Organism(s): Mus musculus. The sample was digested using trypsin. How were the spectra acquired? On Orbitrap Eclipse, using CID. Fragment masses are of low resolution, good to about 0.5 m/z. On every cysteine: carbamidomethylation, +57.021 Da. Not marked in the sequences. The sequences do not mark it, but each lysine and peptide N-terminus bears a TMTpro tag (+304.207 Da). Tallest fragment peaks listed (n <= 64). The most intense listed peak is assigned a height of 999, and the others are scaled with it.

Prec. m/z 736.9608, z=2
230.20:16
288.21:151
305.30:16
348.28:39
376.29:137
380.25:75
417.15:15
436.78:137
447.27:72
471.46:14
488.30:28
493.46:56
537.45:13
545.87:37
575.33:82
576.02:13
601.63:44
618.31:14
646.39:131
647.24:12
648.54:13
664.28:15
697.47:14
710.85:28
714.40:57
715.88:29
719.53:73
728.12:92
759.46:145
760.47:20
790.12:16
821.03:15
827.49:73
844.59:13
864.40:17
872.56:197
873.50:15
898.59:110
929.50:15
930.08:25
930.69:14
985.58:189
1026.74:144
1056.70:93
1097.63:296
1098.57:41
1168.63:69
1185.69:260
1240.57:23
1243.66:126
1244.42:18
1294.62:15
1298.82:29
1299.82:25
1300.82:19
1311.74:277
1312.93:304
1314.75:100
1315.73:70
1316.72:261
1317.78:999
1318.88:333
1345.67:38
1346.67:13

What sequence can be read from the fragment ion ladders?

Neutral mass 1471.907 Da (precursor m/z 736.9608, 2+).

y series, reading in from the C-terminus, initial value water plus a proton (19.018):
y2 288.21: +269.19 = a mass that would fit L/I + R
y4 488.30: +200.09 = a mass that would fit A + E, or L/I + S, or T + V
y6 714.40: +226.10 = a mass that would fit E + P, or L/I + L/I
y7 827.49: +113.09 = L/I
y8 898.59: +71.10 = A
y9 1026.74: +128.15 = Q
y10 1097.63: +70.89 = A
From the end of the y ladder to the whole peptide (MH+): 375.28 = A with the terminal +304.21

b ladder, read from the N-terminal end, beginning with a proton (1.007):
b1 376.29: +375.28 = A with the terminal +304.21
b2 447.27: +70.98 = A
b3 575.33: +128.06 = Q
b4 646.39: +71.06 = A
b5 759.46: +113.07 = L/I
b6 872.56: +113.10 = L/I
b7 985.58: +113.02 = L/I
b8 1056.70: +71.12 = A
b9 1185.69: +128.99 = E
b10 1298.82: +113.13 = L/I
MH+ less water exceeds the last b ion by 156.08, corresponding to R

The peptide that matches is AAQALLLAELR, with a calculated mass of 1471.905 Da. Caveat: nothing in these steps tells L from I.

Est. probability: 0.99
Identified fragments:
- y10, 1097.63
- b9, 1185.69
- b6, 872.56
- b7, 985.58
- y2, 288.21
- b5, 759.46
- y9, 1026.74
- b1, 376.29
- b4, 646.39
- y8, 898.59
- b8, 1056.70
- precursor-H2O 2+, 728.12
- b3, 575.33
- y7, 827.49
- b2, 447.27
- b9-NH3, 1168.63
- y6, 714.40
- y10 M+1, 1098.57
- a1, 348.28
- b10, 1298.82
- y4, 488.30
- b10 M+1, 1299.82
- b5 M+1, 760.47
- b6 M+1, 873.50
- b4 M+1, 647.24